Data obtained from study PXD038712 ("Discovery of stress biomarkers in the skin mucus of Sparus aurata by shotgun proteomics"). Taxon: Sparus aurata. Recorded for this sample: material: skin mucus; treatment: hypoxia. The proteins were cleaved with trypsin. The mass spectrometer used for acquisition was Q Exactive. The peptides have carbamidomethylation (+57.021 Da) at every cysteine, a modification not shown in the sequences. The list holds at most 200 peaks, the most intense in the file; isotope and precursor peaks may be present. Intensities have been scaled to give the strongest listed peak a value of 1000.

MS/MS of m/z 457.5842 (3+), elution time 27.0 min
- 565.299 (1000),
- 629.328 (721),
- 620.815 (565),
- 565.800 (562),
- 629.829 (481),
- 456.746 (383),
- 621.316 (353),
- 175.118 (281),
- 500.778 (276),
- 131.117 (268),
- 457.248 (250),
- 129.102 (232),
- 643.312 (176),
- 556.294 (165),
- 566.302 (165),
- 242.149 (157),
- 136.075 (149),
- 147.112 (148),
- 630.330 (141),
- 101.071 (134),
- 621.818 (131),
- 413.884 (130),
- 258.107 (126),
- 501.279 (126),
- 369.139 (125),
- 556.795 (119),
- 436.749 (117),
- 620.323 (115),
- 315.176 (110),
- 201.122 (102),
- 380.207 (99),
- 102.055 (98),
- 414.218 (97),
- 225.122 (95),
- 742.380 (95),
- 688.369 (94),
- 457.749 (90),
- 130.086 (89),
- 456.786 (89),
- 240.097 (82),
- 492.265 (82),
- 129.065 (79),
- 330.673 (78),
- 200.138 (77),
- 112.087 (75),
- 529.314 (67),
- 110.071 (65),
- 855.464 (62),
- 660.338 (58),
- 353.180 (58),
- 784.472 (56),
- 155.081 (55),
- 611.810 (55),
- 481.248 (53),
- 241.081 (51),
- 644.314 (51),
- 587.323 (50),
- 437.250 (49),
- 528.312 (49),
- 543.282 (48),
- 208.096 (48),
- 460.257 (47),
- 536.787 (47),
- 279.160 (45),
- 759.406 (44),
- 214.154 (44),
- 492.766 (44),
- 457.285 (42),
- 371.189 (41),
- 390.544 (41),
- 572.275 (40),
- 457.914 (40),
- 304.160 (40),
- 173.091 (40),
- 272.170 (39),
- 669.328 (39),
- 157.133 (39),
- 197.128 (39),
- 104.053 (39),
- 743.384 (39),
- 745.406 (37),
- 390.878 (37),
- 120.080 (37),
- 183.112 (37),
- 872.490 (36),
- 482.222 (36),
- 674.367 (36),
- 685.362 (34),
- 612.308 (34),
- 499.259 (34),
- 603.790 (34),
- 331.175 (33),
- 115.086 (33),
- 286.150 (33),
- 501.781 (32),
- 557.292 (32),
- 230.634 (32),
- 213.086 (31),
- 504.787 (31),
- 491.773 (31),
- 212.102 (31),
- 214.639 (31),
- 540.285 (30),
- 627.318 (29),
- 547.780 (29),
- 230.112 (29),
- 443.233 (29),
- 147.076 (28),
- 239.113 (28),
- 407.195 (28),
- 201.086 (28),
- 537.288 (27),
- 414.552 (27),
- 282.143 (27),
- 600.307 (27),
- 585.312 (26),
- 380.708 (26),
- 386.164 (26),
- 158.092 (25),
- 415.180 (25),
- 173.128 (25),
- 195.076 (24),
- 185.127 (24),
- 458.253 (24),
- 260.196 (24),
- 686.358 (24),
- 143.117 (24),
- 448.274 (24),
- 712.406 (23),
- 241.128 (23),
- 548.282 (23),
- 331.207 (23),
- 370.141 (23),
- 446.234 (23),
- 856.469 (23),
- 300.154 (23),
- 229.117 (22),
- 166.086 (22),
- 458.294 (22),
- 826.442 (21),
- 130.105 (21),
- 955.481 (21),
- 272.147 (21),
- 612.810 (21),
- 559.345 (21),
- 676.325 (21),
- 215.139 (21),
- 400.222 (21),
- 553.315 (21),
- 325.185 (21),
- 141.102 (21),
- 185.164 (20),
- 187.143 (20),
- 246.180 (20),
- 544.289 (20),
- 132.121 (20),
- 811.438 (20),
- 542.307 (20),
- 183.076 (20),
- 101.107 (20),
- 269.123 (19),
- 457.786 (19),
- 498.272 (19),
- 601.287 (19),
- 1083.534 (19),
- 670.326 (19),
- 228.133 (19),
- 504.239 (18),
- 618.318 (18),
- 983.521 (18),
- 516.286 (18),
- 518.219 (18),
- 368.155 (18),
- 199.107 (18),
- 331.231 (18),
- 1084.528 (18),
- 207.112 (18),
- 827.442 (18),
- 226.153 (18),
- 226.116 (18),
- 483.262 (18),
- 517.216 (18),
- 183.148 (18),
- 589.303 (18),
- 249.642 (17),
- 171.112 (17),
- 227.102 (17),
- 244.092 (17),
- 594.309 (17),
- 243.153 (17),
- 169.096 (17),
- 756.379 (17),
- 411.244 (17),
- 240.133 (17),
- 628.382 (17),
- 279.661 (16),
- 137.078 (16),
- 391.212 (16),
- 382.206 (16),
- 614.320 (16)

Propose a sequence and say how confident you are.
* IQEQLVAERER (0.99)

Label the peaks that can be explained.
- Imm-Q, 101.07
- Imm-E, 102.06
- Imm-R-NH3, 112.09
- int. VA-CO, 143.12
- y(1)-NH3, 158.09
- int. VA, 171.11
- int. AE-CO, 173.09
- y(1), 175.12
- int. AE-H2O, 183.08
- int. AE, 201.09
- a(2), 214.15
- b(2)-NH3, 225.12
- int. QE-CO, 230.11
- y(3)++, 230.63
- int. QE-H2O, 240.10
- b(2), 242.15
- b(2) isotope, 243.15
- int. QE, 258.11
- int. VAE-H2O, 282.14
- y(2)-H2O, 286.15
- int. VAE, 300.15
- y(2), 304.16
- y(5)++, 330.67
- y(5)++ isotope, 331.18
- b(3)-H2O, 353.18
- int. QEQ-H2O, 368.16
- b(3), 371.19
- y(6)++, 380.21
- y(6)++ isotope, 380.71
- int. QEQ, 386.16
- y(7)++, 436.75
- y(7)++ isotope, 437.25
- y(3)-NH3, 443.23
- y(3), 460.26
- b(4)-NH3, 482.22
- y(8)-H2O++, 491.77
- y(8)-NH3++, 492.27
- y(8)-NH3++ isotope, 492.77
- y(8)++, 500.78
- y(8)++ isotope, 501.28
- y(8)++ 2nd isotope, 501.78
- y(9)-H2O++, 556.29
- y(9)-H2O++ isotope, 556.80
- y(9)-H2O++ 2nd isotope, 557.29
- y(9)++, 565.30
- y(9)++ isotope, 565.80
- y(9)++ 2nd isotope, 566.30
- y(4)-NH3, 572.28
- y(4), 589.30
- y(10)-H2O++, 620.32
- y(10)-NH3++, 620.82
- y(10)-NH3++ isotope, 621.32
- y(10)-NH3++ 2nd isotope, 621.82
- y(10)++, 629.33
- y(10)++ isotope, 629.83
- y(10)++ 2nd isotope, 630.33
- y(5)-NH3, 643.31
- y(5)-NH3 isotope, 644.31
- y(5), 660.34
- y(6)-NH3, 742.38
- y(6)-NH3 isotope, 743.38
- y(6), 759.41
- y(7)-NH3, 855.46
- y(7)-NH3 isotope, 856.47
- y(7), 872.49
- y(8)-NH3, 983.52

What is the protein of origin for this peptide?
GTPase IMAP family member 4-like (LOC115595766, A0A671XD59), residues 320 to 330.

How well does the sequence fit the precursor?
Theory gives m/z 457.5844; the error is then -0.4 ppm.

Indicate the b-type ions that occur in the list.
b2 and b3.

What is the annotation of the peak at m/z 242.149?
The peak at m/z 242.149 is assigned to b(2), which represents the first 2 residues (IQ), charge 1+.